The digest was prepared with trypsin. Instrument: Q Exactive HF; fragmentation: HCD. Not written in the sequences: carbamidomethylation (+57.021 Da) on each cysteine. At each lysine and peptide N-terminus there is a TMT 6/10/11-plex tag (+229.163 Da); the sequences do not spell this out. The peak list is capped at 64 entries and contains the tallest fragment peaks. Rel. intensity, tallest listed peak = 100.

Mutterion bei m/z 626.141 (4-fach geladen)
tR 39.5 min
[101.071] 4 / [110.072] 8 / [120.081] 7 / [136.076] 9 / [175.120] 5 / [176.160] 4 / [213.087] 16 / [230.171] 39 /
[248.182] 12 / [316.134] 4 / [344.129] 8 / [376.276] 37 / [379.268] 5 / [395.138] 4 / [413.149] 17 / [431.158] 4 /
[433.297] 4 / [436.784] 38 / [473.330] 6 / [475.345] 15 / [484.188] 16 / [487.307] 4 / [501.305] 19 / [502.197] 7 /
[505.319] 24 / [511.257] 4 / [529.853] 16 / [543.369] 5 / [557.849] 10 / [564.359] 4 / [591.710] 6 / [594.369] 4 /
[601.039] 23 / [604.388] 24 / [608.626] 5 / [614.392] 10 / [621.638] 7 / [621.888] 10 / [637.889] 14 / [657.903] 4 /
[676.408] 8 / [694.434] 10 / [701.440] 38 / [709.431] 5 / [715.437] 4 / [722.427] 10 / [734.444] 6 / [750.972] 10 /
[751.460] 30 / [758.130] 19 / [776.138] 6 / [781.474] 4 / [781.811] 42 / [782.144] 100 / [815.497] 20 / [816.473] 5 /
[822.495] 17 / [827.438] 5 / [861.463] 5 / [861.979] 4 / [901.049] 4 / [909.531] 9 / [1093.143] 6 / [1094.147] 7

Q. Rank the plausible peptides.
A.
- AVKDELLSEKPEVK (0.99)

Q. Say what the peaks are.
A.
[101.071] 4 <?> / [110.072] 8 <?> / [120.081] 7 <?> / [136.076] 9 <?> / [175.120] 5 <?> / [176.160] 4 <?> / [213.087] 16 <?> / [230.171] 39 <intact tag> /
[248.182] 12 <?> / [316.134] 4 <?> / [344.129] 8 <?> / [376.276] 37 <y1> / [379.268] 5 <b3++> / [395.138] 4 <?> / [413.149] 17 <?> / [431.158] 4 <?> /
[433.297] 4 <?> / [436.784] 38 <b4++> / [473.330] 6 <?> / [475.345] 15 <y2> / [484.188] 16 <?> / [487.307] 4 <int(EK)> / [501.305] 19 <b5++> / [502.197] 7 <?> /
[505.319] 24 <?> / [511.257] 4 <?> / [529.853] 16 <y5++> / [543.369] 5 <?> / [557.849] 10 <b6++> / [564.359] 4 <?> / [591.710] 6 <?> / [594.369] 4 <y6++> /
[601.039] 23 <b10+++> / [604.388] 24 <y3> / [608.626] 5 <?> / [614.392] 10 <b7++> / [621.638] 7 <precursor-H2O++++> / [621.888] 10 <precursor-NH3++++> / [637.889] 14 <y7++> / [657.903] 4 <b8++> /
[676.408] 8 <b12+++> / [694.434] 10 <y8++> / [701.440] 38 <y4> / [709.431] 5 <b13+++> / [715.437] 4 <?> / [722.427] 10 <b9++> / [734.444] 6 <y13+++> / [750.972] 10 <y9++> /
[751.460] 30 <?> / [758.130] 19 <?> / [776.138] 6 <?> / [781.474] 4 <?> / [781.811] 42 <?> / [782.144] 100 <?> / [815.497] 20 <y10++> / [816.473] 5 <?> /
[822.495] 17 <?> / [827.438] 5 <?> / [861.463] 5 <?> / [861.979] 4 <?> / [901.049] 4 <b10++> / [909.531] 9 <?> / [1093.143] 6 <?> / [1094.147] 7 <?>

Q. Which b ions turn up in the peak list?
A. b3, b4, b5, b6, b7, b8, b9, b10, b12 and b13.

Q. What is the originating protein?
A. Nuclear factor 1 A-type (Nfia, P09414), residues 55 to 68 (not unique: other genes encoding it, 1).

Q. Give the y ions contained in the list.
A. y1, y2, y3, y4, y5, y6, y7, y8, y9, y10 and y13.

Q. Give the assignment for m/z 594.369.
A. m/z 594.369 is assigned as y6++, that is, the last 6 residues (EKPEVK), charge 2+.